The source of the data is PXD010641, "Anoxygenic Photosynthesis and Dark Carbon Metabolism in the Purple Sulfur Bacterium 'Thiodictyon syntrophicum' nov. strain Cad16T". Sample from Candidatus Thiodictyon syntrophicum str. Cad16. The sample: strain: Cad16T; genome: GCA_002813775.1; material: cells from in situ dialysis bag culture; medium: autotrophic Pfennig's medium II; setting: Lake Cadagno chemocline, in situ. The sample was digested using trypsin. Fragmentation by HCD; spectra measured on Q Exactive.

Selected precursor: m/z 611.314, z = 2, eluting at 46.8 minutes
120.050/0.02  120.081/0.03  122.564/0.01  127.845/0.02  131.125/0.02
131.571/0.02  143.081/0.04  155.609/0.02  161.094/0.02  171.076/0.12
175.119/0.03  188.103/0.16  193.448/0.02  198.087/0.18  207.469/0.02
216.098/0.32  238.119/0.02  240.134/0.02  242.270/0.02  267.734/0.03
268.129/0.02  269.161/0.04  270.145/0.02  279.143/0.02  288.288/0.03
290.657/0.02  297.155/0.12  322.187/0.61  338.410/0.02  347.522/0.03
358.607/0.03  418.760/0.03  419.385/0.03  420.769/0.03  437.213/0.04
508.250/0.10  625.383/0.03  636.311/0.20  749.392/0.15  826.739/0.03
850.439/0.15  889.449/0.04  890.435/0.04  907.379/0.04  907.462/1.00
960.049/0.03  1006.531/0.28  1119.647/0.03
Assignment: NTVGTLQADFR - 99%
Modified residues: none
Chemical formula: C52H84N16O18
Theoretical neutral mass: 1220.6149 Da
Backbone bonds with an ion: 9 of 10
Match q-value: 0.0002
Neutral mass: 1220.613 Da
Order taken from the database: N1-T2
Explained peaks:
y8: 907.462
y2: 322.187
b2: 216.098
y9: 1006.531
y5: 636.311
b2-H2O: 198.087
a2: 188.103
y7: 850.439
y6: 749.392
b3-H2O: 297.155
y4: 508.250
y3: 437.213
y8-H2O: 889.449
y8-NH3: 890.435
imm(F): 120.081
y1: 175.119